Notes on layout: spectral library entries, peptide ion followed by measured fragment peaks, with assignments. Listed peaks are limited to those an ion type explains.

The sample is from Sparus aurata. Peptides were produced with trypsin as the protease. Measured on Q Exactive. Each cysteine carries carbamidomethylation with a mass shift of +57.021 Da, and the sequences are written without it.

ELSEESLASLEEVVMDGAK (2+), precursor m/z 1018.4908
mz:147.1125 ab:0.177 (y(1)+)
mz:189.0866 ab:0.149 (int(SE-CO))
mz:199.0707 ab:0.216 (int(SE-H2O))
mz:201.1226 ab:0.164 (y(2)-NH3+)
mz:215.1385 ab:0.324 (a(2)+)
mz:217.0817 ab:0.406 (int(SE))
mz:225.1223 ab:0.118 (b(2)-H2O+)
mz:243.1332 ab:0.240 (b(2)+)
mz:259.0916 ab:0.237 (int(EE))
mz:275.1705 ab:0.317 (y(3)+)
mz:312.1543 ab:0.416 (b(3)-H2O+)
mz:328.1133 ab:0.223 (int(SEE-H2O))
mz:330.1648 ab:0.155 (b(3)+)
mz:346.1238 ab:0.486 (int(SEE))
mz:390.1970 ab:0.169 (y(4)+)
mz:433.1555 ab:0.108 (int(SEES))
mz:441.1971 ab:0.323 (b(4)-H2O+)
mz:459.2063 ab:0.149 (b(4)+)
mz:521.2375 ab:0.502 (y(5)+)
mz:620.3060 ab:0.496 (y(6)+)
mz:657.2697 ab:0.164 (b(6)-H2O+)
mz:719.3718 ab:0.213 (y(7)+)
mz:848.4156 ab:0.308 (y(8)+)
mz:859.4058 ab:0.083 (b(8)+)
mz:977.4578 ab:0.496 (y(9)+)
mz:1090.5416 ab:0.242 (y(10)+)
mz:1177.5729 ab:0.827 (y(11)+)
mz:1248.6079 ab:1.000 (y(12)+)
mz:1361.6918 ab:0.333 (y(13)+)
mz:1448.7316 ab:0.469 (y(14)+)
mz:1577.7764 ab:0.124 (y(15)+)
Reliability: 0.99